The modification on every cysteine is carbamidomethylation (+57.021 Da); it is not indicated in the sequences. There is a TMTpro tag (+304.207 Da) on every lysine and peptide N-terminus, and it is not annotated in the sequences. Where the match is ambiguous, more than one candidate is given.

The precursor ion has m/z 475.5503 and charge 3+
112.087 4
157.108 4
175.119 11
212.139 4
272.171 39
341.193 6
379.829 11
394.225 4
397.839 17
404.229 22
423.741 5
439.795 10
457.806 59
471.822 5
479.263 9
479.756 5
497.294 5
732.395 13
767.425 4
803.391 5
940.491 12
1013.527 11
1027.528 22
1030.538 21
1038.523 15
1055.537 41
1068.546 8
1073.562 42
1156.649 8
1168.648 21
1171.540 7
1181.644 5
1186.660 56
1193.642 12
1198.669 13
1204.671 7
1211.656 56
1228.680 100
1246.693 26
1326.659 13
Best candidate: S[+79.9663]SRDRS[+79.9663]PR (prob. 0.60) / SS[+79.9663]RDRS[+79.9663]PR (prob. 0.30)
Protein match: Putative RNA-binding protein Luc7-like 2 (Luc7l2, Q7TNC4) | Protein positions: 353-360
Marked peaks under the best match: 112.09 [Imm-R-NH3]; 157.11 [y1-H2O]; 175.12 [y1]; 272.17 [y2]; 341.19 [y3-H3PO4]; 497.29 [y4-H3PO4]; 732.40 [b4-H3PO4]

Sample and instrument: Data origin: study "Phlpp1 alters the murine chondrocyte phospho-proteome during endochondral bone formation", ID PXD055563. Material from Mus musculus was analysed. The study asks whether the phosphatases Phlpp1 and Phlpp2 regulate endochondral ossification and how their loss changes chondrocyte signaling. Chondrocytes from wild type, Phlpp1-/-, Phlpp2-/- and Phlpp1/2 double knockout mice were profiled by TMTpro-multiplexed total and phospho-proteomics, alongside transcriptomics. Digestion of the proteins employed trypsin. Instrument | Orbitrap Fusion Lumos.